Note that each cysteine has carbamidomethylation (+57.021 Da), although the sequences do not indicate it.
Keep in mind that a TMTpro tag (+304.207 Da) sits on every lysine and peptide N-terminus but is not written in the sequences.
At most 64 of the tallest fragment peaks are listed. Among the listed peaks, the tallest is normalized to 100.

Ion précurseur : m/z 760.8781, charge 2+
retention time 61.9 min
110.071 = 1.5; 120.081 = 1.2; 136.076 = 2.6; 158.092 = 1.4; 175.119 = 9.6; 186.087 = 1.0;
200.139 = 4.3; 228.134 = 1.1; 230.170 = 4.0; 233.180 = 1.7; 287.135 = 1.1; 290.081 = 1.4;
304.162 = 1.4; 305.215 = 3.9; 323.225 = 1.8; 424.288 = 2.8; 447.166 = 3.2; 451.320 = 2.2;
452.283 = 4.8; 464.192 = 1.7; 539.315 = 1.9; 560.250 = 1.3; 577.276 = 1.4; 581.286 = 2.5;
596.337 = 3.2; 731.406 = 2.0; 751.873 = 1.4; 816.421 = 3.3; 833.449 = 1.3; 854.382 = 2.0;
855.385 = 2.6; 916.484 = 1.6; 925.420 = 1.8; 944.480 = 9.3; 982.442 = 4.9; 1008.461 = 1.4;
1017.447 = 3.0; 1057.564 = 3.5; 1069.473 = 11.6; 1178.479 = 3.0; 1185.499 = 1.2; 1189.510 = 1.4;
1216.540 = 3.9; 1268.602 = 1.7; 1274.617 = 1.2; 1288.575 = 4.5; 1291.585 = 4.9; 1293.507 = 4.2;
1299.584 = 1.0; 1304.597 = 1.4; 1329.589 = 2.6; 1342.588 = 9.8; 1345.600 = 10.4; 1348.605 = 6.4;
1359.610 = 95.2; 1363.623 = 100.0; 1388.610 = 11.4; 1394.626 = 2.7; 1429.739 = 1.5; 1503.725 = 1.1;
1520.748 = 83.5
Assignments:
  175.119 y1
  304.162 y2
  464.192 y3
  577.276 y4
  925.420 y7
  982.442 y8
  1069.473 y9
  452.283 b1
  539.315 b2
  596.337 b3
  816.421 b5
  944.480 b6
  1057.564 b7
  158.092 y1-NH3
  287.135 y2-NH3
  447.166 y3-NH3
  560.250 y4-NH3
  424.288 a1
  916.484 a6
  751.873 precursor-H2O 2+
  1520.748 precursor
  120.081 imm(F)
  136.076 imm(Y)
  305.215 cleaved tag
Proposed peptide: FSGYGQLCER (confidence 99%)
Elemental formula: C60[13C]7H102N16[15N]2O20S; Precursor mass error: +0.2 ppm; Share of listed intensity explained: 35%; Cleavages seen: 8 of 9; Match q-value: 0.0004; Source protein: Required for meiotic nuclear division 5 homolog A (Rmnd5a, A0ABK0M194); Protein's organism: Rattus norvegicus; Measured neutral mass: 1519.742 Da

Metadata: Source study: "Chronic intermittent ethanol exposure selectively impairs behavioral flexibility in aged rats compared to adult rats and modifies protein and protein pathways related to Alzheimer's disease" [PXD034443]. Material from Rattus norvegicus was analysed. Proteins were digested with trypsin. Spectrometer: Q Exactive HF.